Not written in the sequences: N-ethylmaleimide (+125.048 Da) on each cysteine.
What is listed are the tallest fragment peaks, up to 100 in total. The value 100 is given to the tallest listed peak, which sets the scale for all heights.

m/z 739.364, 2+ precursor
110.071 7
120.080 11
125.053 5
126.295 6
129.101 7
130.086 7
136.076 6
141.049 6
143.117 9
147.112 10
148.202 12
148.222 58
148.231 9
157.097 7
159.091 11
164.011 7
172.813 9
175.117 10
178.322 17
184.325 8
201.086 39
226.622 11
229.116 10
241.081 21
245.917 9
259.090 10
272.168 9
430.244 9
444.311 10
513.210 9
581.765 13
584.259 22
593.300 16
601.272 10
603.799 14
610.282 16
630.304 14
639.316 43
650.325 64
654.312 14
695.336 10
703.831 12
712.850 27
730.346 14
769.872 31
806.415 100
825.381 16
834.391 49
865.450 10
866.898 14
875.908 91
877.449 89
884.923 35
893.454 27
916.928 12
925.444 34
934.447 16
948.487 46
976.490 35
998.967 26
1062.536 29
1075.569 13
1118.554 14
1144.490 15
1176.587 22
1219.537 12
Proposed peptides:
1. GLMNNAAGVGYGTPR [99%]
Mods: none | Intensity explained: 35% | Bond coverage: 11 of 14 | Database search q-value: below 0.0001 | Measured neutral mass: 1476.713 Da | Termini: one end was not made by the enzyme
Explained peaks:
  175.117 y1
  272.168 y2
  430.244 y4
  593.300 y5
  650.325 y6
  806.415 y8
  877.449 y9
  948.487 y10
  1062.536 y11
  1176.587 y12
  654.312 y13^2
  601.272 b6
  513.210 b5-17
  584.259 b6-17
  143.117 a2
  730.346 parent-18^2
  136.076 imm Y

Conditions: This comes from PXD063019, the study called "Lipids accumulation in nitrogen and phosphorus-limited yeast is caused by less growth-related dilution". The study's record names Yarrowia lipolytica and Rhodotorula toruloides. Sample conditions: strain: IFO0880; material: cells; method: label-free data-dependent acquisition, Orbitrap Fusion Lumos. The digest was prepared with trypsin. Fragmentation used: HCD.